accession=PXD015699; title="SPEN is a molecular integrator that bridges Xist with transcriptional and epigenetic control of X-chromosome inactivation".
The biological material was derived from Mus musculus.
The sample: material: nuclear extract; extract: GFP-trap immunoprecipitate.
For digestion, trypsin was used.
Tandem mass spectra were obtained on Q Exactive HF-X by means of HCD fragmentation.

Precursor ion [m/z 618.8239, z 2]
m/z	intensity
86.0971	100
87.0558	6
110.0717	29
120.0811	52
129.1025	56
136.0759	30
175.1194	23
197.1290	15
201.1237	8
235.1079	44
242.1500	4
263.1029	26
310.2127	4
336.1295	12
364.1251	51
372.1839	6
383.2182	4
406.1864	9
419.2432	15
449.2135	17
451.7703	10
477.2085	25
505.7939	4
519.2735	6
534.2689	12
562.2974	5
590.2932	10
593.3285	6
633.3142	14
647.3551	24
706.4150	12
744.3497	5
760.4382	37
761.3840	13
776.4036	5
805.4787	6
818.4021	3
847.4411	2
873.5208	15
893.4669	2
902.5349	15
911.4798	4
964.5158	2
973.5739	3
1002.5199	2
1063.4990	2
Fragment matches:
| m/z | ion |
|---|---|
| 175.1194 | y1 |
| 419.2432 | y3 |
| 534.2689 | y4 |
| 647.3551 | y5 |
| 760.4382 | y6 |
| 873.5208 | y7 |
| 505.7939 | y8²⁺ |
| 364.1251 | b3 |
| 477.2085 | b4 |
| 590.2932 | b5 |
| 818.4021 | b7 |
| 336.1295 | a3 |
| 449.2135 | a4 |
| 562.2974 | a5 |
| 86.0971 | Imm-L/I |
| 110.0717 | Imm-H |
Call: [Gln->pyro-Glu]-QDHLLLDMLR (secure, 99%)
Modified residues: cyclisation to pyroglutamate on the N-terminus; Chemical formula: C54H89N15O16S; Share of listed intensity explained: 50%; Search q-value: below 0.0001; Source protein: Serine-protein kinase ATM (Atm, Q62388); Protein positions: 895-904; Measured neutral mass: 1235.633 Da; Order not fixed by the main ion series: Q1-D2, M8-L9